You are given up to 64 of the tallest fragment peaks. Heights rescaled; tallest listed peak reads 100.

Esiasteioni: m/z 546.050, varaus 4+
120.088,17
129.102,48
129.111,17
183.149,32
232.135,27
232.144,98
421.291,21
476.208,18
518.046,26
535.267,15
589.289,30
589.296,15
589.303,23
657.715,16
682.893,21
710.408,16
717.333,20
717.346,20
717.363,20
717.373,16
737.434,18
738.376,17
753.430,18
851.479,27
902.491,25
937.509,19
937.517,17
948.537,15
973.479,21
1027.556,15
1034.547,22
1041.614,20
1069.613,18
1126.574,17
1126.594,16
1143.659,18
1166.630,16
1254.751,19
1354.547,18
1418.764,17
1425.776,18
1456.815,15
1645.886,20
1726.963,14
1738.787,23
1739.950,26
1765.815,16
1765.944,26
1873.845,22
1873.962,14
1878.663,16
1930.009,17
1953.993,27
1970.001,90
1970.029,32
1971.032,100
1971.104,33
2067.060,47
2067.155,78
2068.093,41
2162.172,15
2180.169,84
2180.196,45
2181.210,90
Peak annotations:
y2	232.144
y4	476.208
y5	589.296
y6	717.346
y16	1873.962
y16++	937.509
y17	1971.032
y18	2068.093
y18++	1034.547
b8	948.537
y17-NH3	1953.993
a2	183.149
Shortlist:
- IPPDQQRLIFAGKQLEDGR (confidence 90%)
Modified residues: none
Elemental formula: C96H157N29O29
Monoisotopic mass: 2180.1702 Da
Intensity explained: 23%
Backbone bonds with an ion: 8 of 18
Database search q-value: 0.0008
Neutral mass: 2180.171 Da
Order taken from the database: D4-L8, I9-K13, E16-D17, G18-R19

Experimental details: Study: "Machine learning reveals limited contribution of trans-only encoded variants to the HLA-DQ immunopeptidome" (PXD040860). organism=Homo sapiens. Experimental condition: run type: fraction series; strain: IHW09043; material: HLA-homozygous B lymphoblastoid cells; medium: RPMI with 15% fetal bovine serum and sodium pyruvate; extract: HLA-DQ-bound peptides (SPVL3 antibody affinity eluate); fraction: RP-HPLC fraction 22. Digestion protocol: none (no protease). Spectra from TripleTOF 5600.